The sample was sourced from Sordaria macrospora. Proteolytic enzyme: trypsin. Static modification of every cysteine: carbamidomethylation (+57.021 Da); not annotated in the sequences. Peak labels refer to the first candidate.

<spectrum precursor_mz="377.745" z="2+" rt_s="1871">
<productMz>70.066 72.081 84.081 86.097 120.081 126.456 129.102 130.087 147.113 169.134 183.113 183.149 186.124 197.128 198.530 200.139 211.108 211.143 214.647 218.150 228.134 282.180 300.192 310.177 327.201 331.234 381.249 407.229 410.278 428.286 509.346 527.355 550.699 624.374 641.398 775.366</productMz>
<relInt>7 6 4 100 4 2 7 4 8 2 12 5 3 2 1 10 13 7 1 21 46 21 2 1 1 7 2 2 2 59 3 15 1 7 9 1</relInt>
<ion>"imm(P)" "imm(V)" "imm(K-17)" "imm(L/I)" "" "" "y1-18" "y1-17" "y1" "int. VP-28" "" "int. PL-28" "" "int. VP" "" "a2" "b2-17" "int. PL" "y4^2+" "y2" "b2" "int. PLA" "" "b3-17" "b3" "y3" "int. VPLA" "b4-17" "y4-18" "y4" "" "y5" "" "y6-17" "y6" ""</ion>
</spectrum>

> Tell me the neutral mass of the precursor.
753.475 Da, i.e. (m/z − 1.00728) × 2.

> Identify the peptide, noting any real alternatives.
LNVPLAK [0.99]

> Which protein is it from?
Heme peroxidase (SMACR_08010, A0A8S8ZUB8), residues 197 to 203.

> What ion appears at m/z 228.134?
The peak at m/z 228.134 comes from b2, that is, the first 2 residues (LN), charge 1+.